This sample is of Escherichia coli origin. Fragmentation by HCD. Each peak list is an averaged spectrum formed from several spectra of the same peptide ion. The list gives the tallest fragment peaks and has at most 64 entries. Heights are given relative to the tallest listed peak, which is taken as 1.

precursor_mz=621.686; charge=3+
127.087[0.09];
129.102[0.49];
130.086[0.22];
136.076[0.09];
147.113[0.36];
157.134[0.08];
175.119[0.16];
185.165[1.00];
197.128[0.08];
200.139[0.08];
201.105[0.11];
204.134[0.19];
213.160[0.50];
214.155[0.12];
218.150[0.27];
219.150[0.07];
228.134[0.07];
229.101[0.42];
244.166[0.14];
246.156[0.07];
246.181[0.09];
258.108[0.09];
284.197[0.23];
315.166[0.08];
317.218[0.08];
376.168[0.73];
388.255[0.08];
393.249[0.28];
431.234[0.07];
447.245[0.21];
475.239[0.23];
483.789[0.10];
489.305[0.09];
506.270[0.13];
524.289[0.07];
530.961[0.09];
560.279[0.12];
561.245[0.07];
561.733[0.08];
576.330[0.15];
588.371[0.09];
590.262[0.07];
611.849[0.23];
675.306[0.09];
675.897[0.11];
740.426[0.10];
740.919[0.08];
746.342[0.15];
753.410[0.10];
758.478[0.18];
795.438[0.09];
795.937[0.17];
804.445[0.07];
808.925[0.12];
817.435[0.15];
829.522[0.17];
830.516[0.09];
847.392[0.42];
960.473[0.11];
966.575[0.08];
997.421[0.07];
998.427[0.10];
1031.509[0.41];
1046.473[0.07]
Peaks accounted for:
* 147.113 = y1 +K
* 218.150 = y2 +A
* 317.218 = y3 +V
* 388.255 = y4 +A
* 489.305 = y5 +T
* 588.371 = y6 +V
* 758.478 = y8 +AV
* 829.522 = y9 +A
* 966.575 = y10 +H
* 483.789 = y10++
* 576.330 = y13++ +GGA
* 611.849 = y14++ +A
* 213.160 = b2 +IV
* 129.102 = y1-H2O
* 130.086 = y1-NH3
* 200.139 = y2-H2O
* 753.410 = y16-NH3++
* 817.435 = y17-NH3++
* 185.165 = a2
* 219.150 = y2 13C
* 830.516 = y9 13C
Peptide call: IVQEK[Carbamyl]AGGAHAAVVTAVAK
Probability: 0.90
Alternative assignments: [Carbamyl]-IVQEKAGGAHAAVVTAVAK 0.10
Too few site-determining ions to place the modification firmly.
PTMs: carbamylation on K5
Calculated mass: 1862.0374 Da
Share of listed intensity explained: 42%